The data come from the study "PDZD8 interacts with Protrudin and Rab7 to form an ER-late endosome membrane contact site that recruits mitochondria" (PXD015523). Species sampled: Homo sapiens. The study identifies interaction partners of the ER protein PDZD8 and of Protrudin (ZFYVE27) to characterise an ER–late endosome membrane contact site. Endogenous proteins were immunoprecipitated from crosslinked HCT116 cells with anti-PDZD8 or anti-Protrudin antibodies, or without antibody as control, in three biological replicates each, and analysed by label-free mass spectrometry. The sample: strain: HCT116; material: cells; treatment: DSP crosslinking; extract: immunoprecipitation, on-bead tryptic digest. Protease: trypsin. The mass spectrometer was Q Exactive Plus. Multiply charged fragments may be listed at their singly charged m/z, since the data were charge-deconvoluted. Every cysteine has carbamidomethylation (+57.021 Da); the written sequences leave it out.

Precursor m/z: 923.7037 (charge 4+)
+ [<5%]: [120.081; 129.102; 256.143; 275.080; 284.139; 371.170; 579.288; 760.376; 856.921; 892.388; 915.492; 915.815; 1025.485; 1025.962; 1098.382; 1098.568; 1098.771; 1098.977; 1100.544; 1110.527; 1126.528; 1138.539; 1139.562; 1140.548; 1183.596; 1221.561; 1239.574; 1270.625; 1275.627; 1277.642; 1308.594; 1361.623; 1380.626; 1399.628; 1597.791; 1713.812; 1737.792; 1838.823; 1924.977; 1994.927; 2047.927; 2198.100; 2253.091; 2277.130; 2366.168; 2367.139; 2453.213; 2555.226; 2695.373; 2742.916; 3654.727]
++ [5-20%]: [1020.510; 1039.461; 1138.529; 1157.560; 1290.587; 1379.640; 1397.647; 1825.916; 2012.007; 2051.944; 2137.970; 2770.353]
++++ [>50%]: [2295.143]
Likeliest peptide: NCVNKEFFVTSAPWSVIDQQAIHPELNGATYR - 0.90
Error: -0.9 ppm
Bonds covered: 15 of 31
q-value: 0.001
Protein match: C-terminal-binding protein 2 (CTBP2, P56545)
Residues: 355-386
Species: Homo sapiens
Observed mass: 3690.786 Da
Order taken from the database: N1-C2, V3-F7, Q19-I22, P24-R32
Fragment ions: 1020.510 y9 | 1157.560 y10 | 579.288 y10^2 | 1597.791 y14 | 856.921 y15^2 | 1825.916 y16 | 1924.977 y17 | 2012.007 y18 | 2198.100 y19 | 2295.143 y20 | 2366.168 y21 | 1183.596 y21^2 | 2453.213 y22 | 1277.642 y23^2 | 275.080 b2 | 892.388 b7 | 1039.461 b8 | 1138.539 b9 | 1239.574 b10 | 1397.647 b12 | 1139.562 y10-H2O | 1140.548 y10-NH3 | 2277.130 y20-H2O | 1221.561 b10-H2O | 1308.594 b11-H2O | 1379.640 b12-H2O | 1380.626 b12-NH3 | 256.143 int PW-CO | 284.139 int PW | 371.170 int PWS | 120.081 immonium F